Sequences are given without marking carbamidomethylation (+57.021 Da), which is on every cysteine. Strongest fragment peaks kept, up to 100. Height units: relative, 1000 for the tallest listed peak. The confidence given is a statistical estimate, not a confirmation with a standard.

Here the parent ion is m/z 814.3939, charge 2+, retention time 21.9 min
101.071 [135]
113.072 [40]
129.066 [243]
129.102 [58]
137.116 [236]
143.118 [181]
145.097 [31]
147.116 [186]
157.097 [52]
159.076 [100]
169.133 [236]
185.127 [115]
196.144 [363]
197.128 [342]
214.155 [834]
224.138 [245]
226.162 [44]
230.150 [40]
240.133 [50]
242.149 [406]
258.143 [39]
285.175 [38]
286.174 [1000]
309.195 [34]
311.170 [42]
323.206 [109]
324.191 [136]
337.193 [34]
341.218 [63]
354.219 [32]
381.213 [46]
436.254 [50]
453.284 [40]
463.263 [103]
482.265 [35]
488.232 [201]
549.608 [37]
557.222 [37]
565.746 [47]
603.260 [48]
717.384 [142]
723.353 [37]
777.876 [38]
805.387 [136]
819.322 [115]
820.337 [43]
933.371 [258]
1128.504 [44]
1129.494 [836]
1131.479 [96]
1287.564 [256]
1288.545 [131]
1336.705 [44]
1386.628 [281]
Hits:
1) QIVGTPVNSEDSDTR[Label:13C(6)15N(4)] (confidence 99%)
PTMs: a heavy SILAC label on R15
Formula: C59[13C]6H108N16[15N]4O28
Calculated monoisotopic mass: 1626.7725 Da
Explained intensity: 72%
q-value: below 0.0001
Organism: Homo sapiens
Precursor neutral mass: 1626.773 Da
Residues whose order the peaks leave open: Q1-I2, G4-T5, P6-V7, S9-E10, S12-D13
Peak annotations:
185.127 → y1 +R[Label:13C(6)15N(4)]
286.174 → y2 +T
488.232 → y4 +SD
603.260 → y5 +D
819.322 → y7 +SE
933.371 → y8 +N
1129.494 → y10 +PV
1287.564 → y12 +GT
1386.628 → y13 +V
242.149 → b2 +QI
341.218 → b3 +V
224.138 → b2-H2O
323.206 → b3-H2O
324.191 → b3-NH3
381.213 → b4-NH3
482.265 → b5-NH3
101.071 → a1
214.155 → a2
805.387 → prec-H2O(2+)
129.102 → internal VG-CO
157.097 → internal VG
159.076 → internal GT
169.133 → internal PV-CO
197.128 → internal PV
240.133 → internal VGT-H2O
258.143 → internal VGT
311.170 → internal PVN

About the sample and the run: The sample under study is from Homo sapiens. The sample: strain: HEK293T; material: nuclear extract pull-down; extract: mononucleosome pull-down, in-gel digest; bait: H2AK119ub1 mononucleosome and unmodified H2A mononucleosome mixed. Enzymatic digestion was performed using trypsin. The instrument in this experiment was Q Exactive; ions were fragmented by HCD.